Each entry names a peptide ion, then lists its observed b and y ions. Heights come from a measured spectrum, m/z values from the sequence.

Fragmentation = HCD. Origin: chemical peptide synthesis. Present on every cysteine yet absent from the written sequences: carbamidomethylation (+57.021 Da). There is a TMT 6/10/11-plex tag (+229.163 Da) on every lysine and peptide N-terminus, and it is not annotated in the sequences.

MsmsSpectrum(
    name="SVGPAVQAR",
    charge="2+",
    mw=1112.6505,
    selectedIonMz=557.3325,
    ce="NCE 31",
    msms=[(641.382, 100, "b5"), (740.450, 74, "b6"), (698.394, 60, "y7"), (175.119, 54, "y1"), (797.463, 40, "y8"), (868.509, 39, "b7"), (317.202, 38, "b1"), (473.292, 34, "b3"), (416.271, 31, "b2"), (939.546, 27, "b8"), (321.190, 12, "y6(2+)"), (246.156, 10, "y2"), (374.215, 4, "y3"), (544.320, 2, "y5")]
)

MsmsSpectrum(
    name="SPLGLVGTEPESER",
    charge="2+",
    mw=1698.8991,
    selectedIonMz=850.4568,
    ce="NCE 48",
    msms=[(175.119, 100, "y1"), (317.202, 95, "b1"), (584.361, 71, "b4"), (617.289, 57, "y5"), (391.194, 46, "y3"), (697.445, 30, "b5"), (527.339, 21, "b3"), (304.162, 13, "y2"), (414.255, 6, "b2"), (796.513, 6, "b6"), (853.534, 5, "b7"), (904.401, 5, "y8"), (1003.469, 4, "y9"), (520.236, 3, "y4"), (746.332, 3, "y6"), (1173.575, 3, "y11"), (424.193, 2, "y7(2+)"), (502.238, 2, "y9(2+)"), (847.379, 2, "y7"), (954.582, 2, "b8")]
)

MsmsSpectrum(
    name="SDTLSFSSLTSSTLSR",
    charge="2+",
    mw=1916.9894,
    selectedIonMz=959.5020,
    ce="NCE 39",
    msms=[(432.229, 100, "b2"), (175.119, 53, "y1"), (533.277, 39, "b3"), (733.393, 36, "b5"), (646.361, 34, "b4"), (317.202, 28, "b1"), (1272.643, 23, "y12"), (1486.775, 23, "y14"), (1054.525, 18, "b8"), (967.493, 17, "b7"), (880.461, 15, "b6"), (1038.543, 15, "y10"), (951.511, 12, "y9"), (1185.611, 12, "y11"), (1385.727, 12, "y13"), (751.394, 11, "y7"), (563.315, 9, "y5"), (650.347, 9, "y6"), (262.151, 8, "y2"), (375.235, 7, "y3"), (1601.802, 7, "y15"), (476.283, 6, "y4"), (1167.609, 6, "b9"), (1442.721, 6, "b12"), (864.479, 5, "y8")]
)

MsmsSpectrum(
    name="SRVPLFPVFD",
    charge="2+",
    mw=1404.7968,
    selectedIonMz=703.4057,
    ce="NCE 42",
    msms=[(513.819, 100, "b7(2+)"), (465.292, 59, "b6(2+)"), (281.113, 37, "y2"), (391.758, 37, "b5(2+)"), (929.577, 35, "b6"), (782.509, 28, "b5"), (473.303, 25, "b2"), (563.353, 18, "b8(2+)"), (572.372, 13, "b3"), (477.234, 9, "y4"), (669.424, 6, "b4"), (317.202, 4, "b1"), (1125.698, 4, "b8"), (1026.630, 3, "b7"), (134.045, 2, "y1"), (380.182, 2, "y3"), (636.887, 2, "b9(2+)")]
)

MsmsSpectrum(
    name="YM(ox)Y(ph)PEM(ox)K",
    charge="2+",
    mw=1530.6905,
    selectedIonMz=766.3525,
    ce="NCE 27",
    msms=[(393.234, 100, "b1"), (376.276, 61, "y1"), (749.406, 53, "y4"), (783.299, 51, "b3"), (523.311, 35, "y2"), (540.269, 25, "b2"), (1139.472, 25, "y6"), (1009.394, 24, "b5"), (992.436, 10, "y5"), (1156.429, 9, "b6"), (570.239, 5, "y6(2+)")]
)

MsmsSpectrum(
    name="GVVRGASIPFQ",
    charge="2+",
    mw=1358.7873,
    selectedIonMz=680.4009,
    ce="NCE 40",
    msms=[(147.076, 100, "y1"), (428.764, 87, "b7(2+)"), (294.145, 82, "y2"), (533.832, 53, "b9(2+)"), (391.198, 49, "y3"), (856.520, 49, "b7"), (485.306, 40, "b8(2+)"), (969.604, 29, "b8"), (386.260, 24, "b2"), (607.366, 24, "b10(2+)"), (287.192, 11, "b1"), (769.488, 10, "b6"), (385.248, 8, "b6(2+)"), (641.430, 7, "b4"), (1073.610, 6, "y10"), (349.729, 5, "b5(2+)"), (974.542, 5, "y9"), (1213.725, 5, "b10"), (504.282, 3, "y4")]
)

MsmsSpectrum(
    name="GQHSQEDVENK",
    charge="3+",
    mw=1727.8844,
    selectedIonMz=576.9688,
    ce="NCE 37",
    msms=[(506.238, 100, "b7(2+)"), (619.361, 78, "y3"), (415.250, 47, "b2"), (376.276, 44, "y1"), (384.204, 43, "b5(2+)"), (490.319, 39, "y2"), (320.174, 35, "b4(2+)"), (448.725, 31, "b6(2+)"), (718.430, 31, "y4"), (833.457, 31, "y5"), (552.309, 30, "b3"), (639.341, 27, "b4"), (962.499, 26, "y6"), (276.658, 24, "b3(2+)")]
)

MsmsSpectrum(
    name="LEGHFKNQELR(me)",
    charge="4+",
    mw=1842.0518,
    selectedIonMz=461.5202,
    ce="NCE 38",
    msms=[(529.318, 100, "b3"), (302.219, 56, "y2"), (589.348, 46, "y7(2+)"), (472.297, 45, "b2"), (515.814, 38, "y6(2+)"), (189.135, 36, "y1"), (333.692, 28, "b4(2+)"), (666.377, 19, "b4"), (673.363, 19, "y5"), (343.254, 17, "b1"), (431.261, 11, "y3"), (559.320, 10, "y4"), (390.906, 8, "b6(3+)"), (393.235, 6, "y7(3+)"), (428.920, 6, "b7(3+)"), (471.607, 6, "b8(3+)"), (407.226, 4, "b5(2+)"), (514.621, 3, "b9(3+)"), (686.388, 3, "y9(2+)")]
)

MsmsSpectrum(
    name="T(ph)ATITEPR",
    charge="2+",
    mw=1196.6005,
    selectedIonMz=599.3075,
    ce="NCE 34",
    msms=[(272.172, 100, "y2"), (411.184, 9, "b1"), (926.443, 9, "b6"), (787.431, 8, "y7"), (175.119, 7, "y1"), (502.262, 4, "y4"), (615.346, 3, "y5"), (716.394, 3, "y6"), (401.214, 2, "y3"), (696.353, 2, "b4"), (482.221, 1, "b2"), (583.269, 1, "b3")]
)

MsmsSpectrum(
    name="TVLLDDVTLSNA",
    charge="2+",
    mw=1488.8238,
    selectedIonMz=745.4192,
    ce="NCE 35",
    msms=[(886.508, 100, "b6"), (543.370, 47, "b3"), (771.481, 34, "b5"), (656.454, 32, "b4"), (985.577, 26, "b7"), (430.286, 21, "b2"), (1086.624, 18, "b8"), (204.098, 12, "y2"), (291.130, 8, "y3"), (331.218, 6, "b1")]
)